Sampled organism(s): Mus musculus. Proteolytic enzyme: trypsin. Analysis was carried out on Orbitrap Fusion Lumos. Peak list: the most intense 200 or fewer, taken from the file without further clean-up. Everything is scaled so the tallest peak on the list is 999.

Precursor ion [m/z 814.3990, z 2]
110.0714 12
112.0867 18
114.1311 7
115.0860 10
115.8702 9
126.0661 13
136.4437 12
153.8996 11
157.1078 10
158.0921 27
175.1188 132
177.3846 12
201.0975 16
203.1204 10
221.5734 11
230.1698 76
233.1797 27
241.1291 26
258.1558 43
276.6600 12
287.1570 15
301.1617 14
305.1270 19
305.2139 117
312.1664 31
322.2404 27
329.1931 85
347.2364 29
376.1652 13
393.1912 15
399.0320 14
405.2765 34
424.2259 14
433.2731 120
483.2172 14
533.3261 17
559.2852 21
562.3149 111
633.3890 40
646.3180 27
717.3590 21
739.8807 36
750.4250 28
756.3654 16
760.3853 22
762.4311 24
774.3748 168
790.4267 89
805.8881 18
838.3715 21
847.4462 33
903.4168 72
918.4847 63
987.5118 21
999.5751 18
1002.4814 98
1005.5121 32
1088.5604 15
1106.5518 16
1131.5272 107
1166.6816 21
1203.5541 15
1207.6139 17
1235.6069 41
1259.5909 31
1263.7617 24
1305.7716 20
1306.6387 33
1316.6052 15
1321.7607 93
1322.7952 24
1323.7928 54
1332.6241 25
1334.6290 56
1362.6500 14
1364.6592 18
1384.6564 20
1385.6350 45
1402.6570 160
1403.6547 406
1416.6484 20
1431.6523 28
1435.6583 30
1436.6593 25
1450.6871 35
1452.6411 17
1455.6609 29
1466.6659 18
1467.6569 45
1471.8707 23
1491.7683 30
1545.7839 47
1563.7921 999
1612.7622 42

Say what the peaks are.
112.0867: Imm-R-NH3; 157.1078: y1-H2O; 158.0921: y1-NH3; 175.1188: y1; 258.1558: y2-CH4SO; 305.1270: y2-NH3; 305.2139: whole tag; 329.1931: y3-CH4SO; 376.1652: y3-NH3; 393.1912: y3; 405.2765: a1; 433.2731: b1; 559.2852: y5-CH4SO; 562.3149: b2; 633.3890: a3; 646.3180: y6-CH4SO; 762.4311: a4; 774.3748: y8-CH4SO; 790.4267: b4; 805.8881: parent-NH3(2+); 838.3715: y8; 847.4462: b5; 903.4168: y9-CH4SO; 918.4847: b6; 987.5118: b7-H2O; 1002.4814: y10-CH4SO; 1005.5121: b7; 1088.5604: b8-H2O; 1131.5272: y11-CH4SO; 1207.6139: a9; 1235.6069: b9; 1306.6387: b10; 1435.6583: b11-H2O; 1436.6593: b11-H2O+i

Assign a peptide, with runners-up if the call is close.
{"(+304.21)-QEVEGASTEAM(+15.99)R": "firm"}

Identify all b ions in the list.
b1, b2, b4, b5, b6, b7, b9 and b10.

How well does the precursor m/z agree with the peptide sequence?
The error is -0.6 ppm relative to the theoretical m/z of 814.3995.

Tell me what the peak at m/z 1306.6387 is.
The identity of the m/z 1306.6387 peak is b10: the first 10 residues (QEVEGASTEA), charge 1+.

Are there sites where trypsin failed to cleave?
Zero.